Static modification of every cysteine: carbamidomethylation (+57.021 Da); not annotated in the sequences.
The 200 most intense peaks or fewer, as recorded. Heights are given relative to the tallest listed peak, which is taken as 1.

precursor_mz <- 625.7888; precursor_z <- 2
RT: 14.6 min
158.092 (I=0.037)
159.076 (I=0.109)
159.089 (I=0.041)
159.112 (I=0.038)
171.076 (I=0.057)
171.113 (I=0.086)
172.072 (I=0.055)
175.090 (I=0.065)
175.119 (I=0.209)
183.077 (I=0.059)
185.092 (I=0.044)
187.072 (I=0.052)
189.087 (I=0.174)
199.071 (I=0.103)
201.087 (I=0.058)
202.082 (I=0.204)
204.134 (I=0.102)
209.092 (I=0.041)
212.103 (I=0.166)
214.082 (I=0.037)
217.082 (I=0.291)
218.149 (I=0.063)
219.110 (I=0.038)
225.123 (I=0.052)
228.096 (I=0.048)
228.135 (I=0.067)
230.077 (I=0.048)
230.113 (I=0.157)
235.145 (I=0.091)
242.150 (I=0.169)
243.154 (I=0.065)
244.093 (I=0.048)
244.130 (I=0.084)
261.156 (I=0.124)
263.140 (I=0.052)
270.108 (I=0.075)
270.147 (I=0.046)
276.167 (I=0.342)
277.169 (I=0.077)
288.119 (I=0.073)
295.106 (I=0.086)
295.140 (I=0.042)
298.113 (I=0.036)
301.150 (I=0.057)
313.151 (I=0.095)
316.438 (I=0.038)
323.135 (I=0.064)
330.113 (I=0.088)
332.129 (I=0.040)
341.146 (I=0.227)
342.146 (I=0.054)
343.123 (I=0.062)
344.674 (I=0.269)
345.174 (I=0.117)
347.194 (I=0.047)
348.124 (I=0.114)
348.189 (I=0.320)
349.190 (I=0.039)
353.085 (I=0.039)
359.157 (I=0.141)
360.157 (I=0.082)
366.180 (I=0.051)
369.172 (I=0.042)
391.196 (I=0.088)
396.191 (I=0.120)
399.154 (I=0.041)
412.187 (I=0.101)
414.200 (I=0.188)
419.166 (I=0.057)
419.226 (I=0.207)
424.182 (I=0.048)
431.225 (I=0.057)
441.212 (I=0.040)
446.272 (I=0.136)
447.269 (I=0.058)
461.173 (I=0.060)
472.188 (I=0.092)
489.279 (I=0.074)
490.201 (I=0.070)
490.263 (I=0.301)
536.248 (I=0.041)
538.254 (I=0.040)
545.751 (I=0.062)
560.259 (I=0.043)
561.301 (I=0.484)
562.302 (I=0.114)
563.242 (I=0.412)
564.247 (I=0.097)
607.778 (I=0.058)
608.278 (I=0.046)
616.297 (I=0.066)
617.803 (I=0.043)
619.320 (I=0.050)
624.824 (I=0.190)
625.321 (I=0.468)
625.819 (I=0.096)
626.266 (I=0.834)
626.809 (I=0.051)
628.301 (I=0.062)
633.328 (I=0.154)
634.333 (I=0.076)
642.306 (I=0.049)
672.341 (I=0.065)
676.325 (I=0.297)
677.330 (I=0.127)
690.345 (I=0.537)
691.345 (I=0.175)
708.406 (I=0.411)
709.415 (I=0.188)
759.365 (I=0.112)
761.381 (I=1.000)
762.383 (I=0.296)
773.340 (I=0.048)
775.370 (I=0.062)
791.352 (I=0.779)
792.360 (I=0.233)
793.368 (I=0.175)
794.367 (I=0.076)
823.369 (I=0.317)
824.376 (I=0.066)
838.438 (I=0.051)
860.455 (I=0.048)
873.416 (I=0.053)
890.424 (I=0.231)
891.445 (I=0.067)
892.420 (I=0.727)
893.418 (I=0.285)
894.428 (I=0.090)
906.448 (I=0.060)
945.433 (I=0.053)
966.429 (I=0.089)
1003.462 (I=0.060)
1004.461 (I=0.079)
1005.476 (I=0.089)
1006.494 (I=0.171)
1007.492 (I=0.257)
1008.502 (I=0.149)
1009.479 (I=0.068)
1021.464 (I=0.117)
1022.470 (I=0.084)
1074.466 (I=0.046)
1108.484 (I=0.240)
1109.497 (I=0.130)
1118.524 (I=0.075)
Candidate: AASEMAEAAASGGK 99%
Modifications: none; Theoretical neutral mass: 1249.5609 Da; Backbone bonds with an ion: 10 of 13
Assignments:
ion	m/z
y2	204.134
y3	261.156
y4	348.189
y5	419.226
y6	490.263
y7	561.301
y8	690.345
y9	761.381
y10	892.420
y11	1021.464
b3	230.113
b4	359.157
b5	490.201
y3-NH3	244.130
y11-H2O	1003.462
y12-H2O++	545.751
b3-H2O	212.103
b4-H2O	341.146
b5-H2O	472.188
int(SGG)	202.082
int(ASE-H2O)	270.108
int(ASE)	288.119
int(AAAS)	301.150
int(SEM-H2O)	330.113
int(EMA)	332.129
int(SEM)	348.124
int(EMAE)	461.173
y4 isotope	349.190
y7 isotope	562.302
y8 isotope	691.345
y9 isotope	762.383
y10 isotope	893.418
y10 2nd isotope	894.428
y11 isotope	1022.470

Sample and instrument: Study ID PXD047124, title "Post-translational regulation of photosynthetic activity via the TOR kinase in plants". Sample source (organism): Nicotiana benthamiana. The enzyme used for digestion was trypsin. Mass spectrometer Q Exactive, fragmentation HCD.